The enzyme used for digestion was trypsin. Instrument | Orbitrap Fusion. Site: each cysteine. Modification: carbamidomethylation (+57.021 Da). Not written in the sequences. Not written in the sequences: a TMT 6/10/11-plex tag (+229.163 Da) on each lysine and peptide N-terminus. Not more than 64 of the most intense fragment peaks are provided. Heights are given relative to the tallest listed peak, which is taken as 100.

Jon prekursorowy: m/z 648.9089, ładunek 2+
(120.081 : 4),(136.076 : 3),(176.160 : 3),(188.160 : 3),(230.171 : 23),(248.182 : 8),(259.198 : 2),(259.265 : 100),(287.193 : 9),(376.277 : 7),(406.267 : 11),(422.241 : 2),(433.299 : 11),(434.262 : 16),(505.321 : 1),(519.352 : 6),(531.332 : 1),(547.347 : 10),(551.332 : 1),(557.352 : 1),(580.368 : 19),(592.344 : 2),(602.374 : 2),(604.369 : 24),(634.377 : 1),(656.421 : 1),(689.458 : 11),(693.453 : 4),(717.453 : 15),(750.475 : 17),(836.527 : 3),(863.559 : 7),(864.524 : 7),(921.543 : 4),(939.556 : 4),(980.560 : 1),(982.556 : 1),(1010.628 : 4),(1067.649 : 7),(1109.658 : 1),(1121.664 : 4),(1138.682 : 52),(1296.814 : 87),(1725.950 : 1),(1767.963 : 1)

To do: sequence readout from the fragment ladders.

The precursor appears at m/z 648.9089 with charge 2+; its neutral mass is 1295.803 Da.

y series, reading in from the C-terminus, initial value water plus a proton (19.018):
y1 376.277: +357.259 = K(+229.16)
y2 433.299: +57.022 = G
y3 580.368: +147.069 = F
y4 693.453: +113.085 = L/I
y5 750.475: +57.022 = G
y6 863.559: +113.084 = L/I
y7 1010.628: +147.069 = F
Subtract the last y ion from the whole peptide (MH+): 286.18 = G with the terminal +229.16

b ions in order from the N-terminus, measured from a proton (1.007):
b1 287.193: +286.186 = G with the terminal +229.16
b2 434.262: +147.069 = F
b3 547.347: +113.085 = L/I
b4 604.369: +57.022 = G
b5 717.453: +113.084 = L/I
b6 864.524: +147.071 = F
b7 921.543: +57.019 = G
From the last b ion to the whole peptide (MH+ - H2O): 357.26 = K(+229.16)

The assignment is GFLGIFGK, and calculation gives its mass as 1295.801 Da. The ladders do not distinguish L from I.

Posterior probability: 99%
Fragment ions: 120.081 imm(F); 230.171 tag ion; 259.198 a(1); 287.193 b(1); 376.277 y(1); 406.267 a(2); 433.299 y(2); 434.262 b(2); 519.352 a(3); 547.347 b(3); 580.368 y(3); 604.369 b(4); 689.458 a(5); 693.453 y(4); 717.453 b(5); 750.475 y(5); 836.527 a(6); 863.559 y(6); 864.524 b(6); 921.543 b(7); 1010.628 y(7); 1296.814 prec